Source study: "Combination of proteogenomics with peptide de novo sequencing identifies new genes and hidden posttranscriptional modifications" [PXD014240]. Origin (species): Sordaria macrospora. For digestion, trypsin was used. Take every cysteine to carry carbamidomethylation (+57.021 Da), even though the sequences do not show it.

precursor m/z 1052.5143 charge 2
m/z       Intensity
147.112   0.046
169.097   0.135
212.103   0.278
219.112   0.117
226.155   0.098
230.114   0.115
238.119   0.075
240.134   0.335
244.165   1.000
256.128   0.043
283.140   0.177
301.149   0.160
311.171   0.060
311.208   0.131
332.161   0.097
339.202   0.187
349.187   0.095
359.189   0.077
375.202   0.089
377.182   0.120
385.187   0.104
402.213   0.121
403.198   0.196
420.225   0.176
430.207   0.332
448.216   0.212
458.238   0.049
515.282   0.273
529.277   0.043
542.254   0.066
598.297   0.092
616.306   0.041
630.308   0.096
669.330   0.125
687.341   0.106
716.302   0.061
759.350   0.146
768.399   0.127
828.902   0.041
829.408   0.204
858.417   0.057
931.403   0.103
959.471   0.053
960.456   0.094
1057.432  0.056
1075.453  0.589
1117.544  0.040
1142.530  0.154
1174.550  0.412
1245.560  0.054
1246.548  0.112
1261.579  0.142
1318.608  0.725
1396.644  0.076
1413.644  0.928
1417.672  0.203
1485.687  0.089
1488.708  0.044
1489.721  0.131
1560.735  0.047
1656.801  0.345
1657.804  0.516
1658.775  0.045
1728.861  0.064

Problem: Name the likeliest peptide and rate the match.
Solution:
1. GTAFAPAAVGSGSATVEDGVDPK (very strong, 99%)

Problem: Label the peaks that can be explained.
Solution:
147.11 → y1
169.10 → int. AP
212.10 → b3-H2O
219.11 → int. AF
226.16 → y2-H2O
230.11 → b3
240.13 → int. APA
244.17 → y2
301.15 → int. VGSG
311.17 → int. APAA
339.20 → int. PAAV
349.19 → a4
359.19 → y3
377.18 → b4
420.23 → a5
430.21 → b5-H2O
448.22 → b5
515.28 → y5
598.30 → b7-H2O
616.31 → b7
630.31 → y6
669.33 → b8-H2O
687.34 → b8
759.35 → y7
768.40 → b9-H2O
828.90 → y18 2+
858.42 → y8
959.47 → y9
1117.54 → y11
1174.55 → y12
1261.58 → y13
1318.61 → y14
1417.67 → y15
1488.71 → y16
1656.80 → y18
1657.80 → y18 M+1

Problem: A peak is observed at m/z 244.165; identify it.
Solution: m/z 244.165 is labelled y2, which refers to the last 2 residues (PK), charge 1+.

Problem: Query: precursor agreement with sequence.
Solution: m/z calculated: 1052.5133. Resulting error: +1.0 ppm.